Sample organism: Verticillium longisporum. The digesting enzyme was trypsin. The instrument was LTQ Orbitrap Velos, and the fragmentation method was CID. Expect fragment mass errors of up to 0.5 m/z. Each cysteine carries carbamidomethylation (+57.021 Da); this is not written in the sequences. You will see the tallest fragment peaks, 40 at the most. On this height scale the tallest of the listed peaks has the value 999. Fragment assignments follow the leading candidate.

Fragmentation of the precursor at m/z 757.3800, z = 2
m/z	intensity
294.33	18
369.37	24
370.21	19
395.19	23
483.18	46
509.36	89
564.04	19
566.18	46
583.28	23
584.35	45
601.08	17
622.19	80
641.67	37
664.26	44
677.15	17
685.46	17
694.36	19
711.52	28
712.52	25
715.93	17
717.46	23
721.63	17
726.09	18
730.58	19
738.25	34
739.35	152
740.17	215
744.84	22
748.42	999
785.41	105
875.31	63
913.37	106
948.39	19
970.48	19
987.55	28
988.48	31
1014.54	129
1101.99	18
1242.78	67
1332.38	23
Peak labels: 395.19 -> y3, 509.36 -> y4, 785.41 -> y6, 913.37 -> y7, 1014.54 -> y8, 1242.78 -> y10, 369.37 -> b3-H2O, 483.18 -> b4-NH3, 583.28 -> b5-H2O, 584.35 -> b5-NH3, 875.31 -> b7-NH3, 987.55 -> b8-H2O, 988.48 -> b8-NH3, 748.42 -> parent-H2O(2+)
Shortlist:
1. QE[Methyl]DLTQYLNTFK	0.85
Modified residues: methylation on E2; Error: -0.4 ppm; Explained intensity: 64%; Bond coverage: 6 of 11; Order not shown by the fragments: Q1-E2, D3-L4, Y7-L8, T10-K12